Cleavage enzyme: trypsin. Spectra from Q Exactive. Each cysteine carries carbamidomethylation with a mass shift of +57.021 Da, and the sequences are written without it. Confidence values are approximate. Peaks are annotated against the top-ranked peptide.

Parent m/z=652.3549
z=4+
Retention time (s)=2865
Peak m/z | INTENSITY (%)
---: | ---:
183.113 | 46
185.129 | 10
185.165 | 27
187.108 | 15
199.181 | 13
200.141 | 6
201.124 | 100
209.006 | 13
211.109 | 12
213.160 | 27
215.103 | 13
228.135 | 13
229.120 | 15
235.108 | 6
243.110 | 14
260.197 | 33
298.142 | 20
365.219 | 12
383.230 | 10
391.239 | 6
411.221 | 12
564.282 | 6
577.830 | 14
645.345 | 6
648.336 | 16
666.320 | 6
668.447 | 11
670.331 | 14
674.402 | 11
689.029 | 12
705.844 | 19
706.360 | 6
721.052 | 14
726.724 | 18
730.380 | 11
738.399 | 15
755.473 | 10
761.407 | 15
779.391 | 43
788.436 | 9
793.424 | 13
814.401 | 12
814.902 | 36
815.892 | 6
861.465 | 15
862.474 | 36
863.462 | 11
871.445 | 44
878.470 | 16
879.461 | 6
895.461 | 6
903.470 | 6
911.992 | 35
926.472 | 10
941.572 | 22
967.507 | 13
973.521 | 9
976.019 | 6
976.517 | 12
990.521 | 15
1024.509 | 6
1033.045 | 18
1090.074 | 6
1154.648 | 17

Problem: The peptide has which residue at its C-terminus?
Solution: Lysine, K.

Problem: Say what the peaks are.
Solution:
- y2 +LK, 260.197
- y3 +M, 391.239
- y5 +EQ, 648.336
- y6 +I, 761.407
- y7 +T, 862.474
- y8 +Q, 990.521
- y12²⁺, 738.399
- y14²⁺ +FV, 861.465
- y15²⁺ +T, 911.992
- y16²⁺ +Q, 976.019
- y17²⁺ +N, 1033.045
- y17³⁺, 689.029
- y18³⁺ +L, 726.724
- y20³⁺ +SL, 793.424
- b2 +EV, 229.120
- y8-NH3, 973.521
- y15-NH3²⁺, 903.470
- y16-NH3²⁺, 967.507
- y17-NH3²⁺, 1024.509
- b2-H2O, 211.109
- b3-H2O, 298.142
- b4-H2O, 411.221
- a2, 201.124
- internal-VS, 187.108
- internal-LN-CO, 200.141
- internal-LN, 228.135
- internal-NQ, 243.110
- y16²⁺+i, 976.517

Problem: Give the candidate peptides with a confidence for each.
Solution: EVSLLNQTFVKNDKQTIEQMLK (confidence 0.99)

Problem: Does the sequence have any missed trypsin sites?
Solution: Missed cleavage count: 2; located after K11 and K14.

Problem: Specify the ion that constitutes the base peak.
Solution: At m/z 201.124 the ion is a2, which denotes the first 2 residues (EV), charge 1+, minus CO.

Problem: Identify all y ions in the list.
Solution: y2, y3, y5, y6, y7, y8, y12, y14, y15, y16, y17, y18 and y20.

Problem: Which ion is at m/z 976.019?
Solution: Peak at m/z 976.019, assigned y16²⁺: the last 16 residues (QTFVKNDKQTIEQMLK), charge 2+.